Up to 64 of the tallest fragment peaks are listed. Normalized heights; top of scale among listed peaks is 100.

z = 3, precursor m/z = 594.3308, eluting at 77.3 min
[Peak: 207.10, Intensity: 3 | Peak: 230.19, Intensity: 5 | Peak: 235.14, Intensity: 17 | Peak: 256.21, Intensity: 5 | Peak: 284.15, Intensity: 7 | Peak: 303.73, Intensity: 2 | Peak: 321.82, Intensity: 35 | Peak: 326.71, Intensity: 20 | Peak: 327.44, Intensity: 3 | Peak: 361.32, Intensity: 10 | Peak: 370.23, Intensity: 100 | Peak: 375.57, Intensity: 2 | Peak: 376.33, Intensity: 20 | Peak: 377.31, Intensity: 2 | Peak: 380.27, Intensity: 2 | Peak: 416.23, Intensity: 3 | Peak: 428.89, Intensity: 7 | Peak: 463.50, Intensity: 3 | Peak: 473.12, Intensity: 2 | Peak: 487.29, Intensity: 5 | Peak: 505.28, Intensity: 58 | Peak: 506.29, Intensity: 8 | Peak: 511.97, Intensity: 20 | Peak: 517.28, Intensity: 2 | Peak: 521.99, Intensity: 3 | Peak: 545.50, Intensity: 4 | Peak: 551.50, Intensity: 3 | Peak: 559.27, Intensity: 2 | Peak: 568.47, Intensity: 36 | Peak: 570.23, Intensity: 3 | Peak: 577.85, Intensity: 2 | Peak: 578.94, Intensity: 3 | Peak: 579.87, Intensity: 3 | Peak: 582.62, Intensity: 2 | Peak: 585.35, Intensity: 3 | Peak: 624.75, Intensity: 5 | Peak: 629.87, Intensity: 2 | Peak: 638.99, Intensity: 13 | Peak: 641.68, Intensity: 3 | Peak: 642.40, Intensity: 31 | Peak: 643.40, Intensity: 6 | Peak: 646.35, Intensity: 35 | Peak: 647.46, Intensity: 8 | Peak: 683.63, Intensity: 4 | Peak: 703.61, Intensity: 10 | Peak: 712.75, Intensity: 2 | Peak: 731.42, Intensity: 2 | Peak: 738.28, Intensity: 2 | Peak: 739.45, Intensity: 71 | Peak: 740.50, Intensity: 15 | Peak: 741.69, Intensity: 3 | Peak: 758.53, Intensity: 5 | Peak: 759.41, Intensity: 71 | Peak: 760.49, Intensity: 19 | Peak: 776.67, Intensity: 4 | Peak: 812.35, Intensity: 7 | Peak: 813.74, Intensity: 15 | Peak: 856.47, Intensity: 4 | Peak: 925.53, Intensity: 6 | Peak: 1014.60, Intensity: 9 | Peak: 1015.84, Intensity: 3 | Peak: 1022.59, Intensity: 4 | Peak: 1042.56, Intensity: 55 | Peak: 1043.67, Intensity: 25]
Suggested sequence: [+229.1629]-WTELPWPHEK[+229.1629] (confidence 0.99)
Modifications: a TMT 6/10/11-plex tag on the N-terminus and a TMT 6/10/11-plex tag on K10
Precursor mass error: -0.5 ppm
Bond coverage: 9 of 9
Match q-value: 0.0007
Protein: Hemopexin (HPX, P02790)
Organism: Homo sapiens
Observed mass: 1779.971 Da
Ions assigned:
370.23 → y4(2+)
739.45 → y4
759.41 → b4
505.28 → y2
1042.56 → b6
568.47 → y7(2+)
321.82 → y3(2+)
646.35 → b3
642.40 → y3
1043.67 → b6 iso1
376.33 → y1
511.97 → y6(2+)
760.49 → b4 iso1
740.50 → y4 iso1
638.99 → b8(2+)
703.61 → b9(2+)
1014.60 → a6
506.29 → y2 iso1
647.46 → b3 iso1
428.89 → b5(2+)
925.53 → y5
643.40 → y3 iso1
487.29 → y2-18
856.47 → b5
683.63 → y9(2+)
1022.59 → y6
463.50 → y5(2+)
521.99 → b6(2+)
416.23 → b1
377.31 → y1 iso1
517.28 → b2

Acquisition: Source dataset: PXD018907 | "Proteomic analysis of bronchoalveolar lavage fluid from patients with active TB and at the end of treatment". Species of origin: Homo sapiens. Experimental condition: material: bronchoalveolar lavage fluid supernatant; mixed groups: active TB pretreatment and end of treatment in one TMT set; extract: albumin and IgG depleted, C18 StageTip fractionated peptides; fraction: fraction 7. Enzyme: trypsin. Run on Orbitrap Fusion Lumos, fragmented with CID. Fragment tolerance: 0.5 m/z.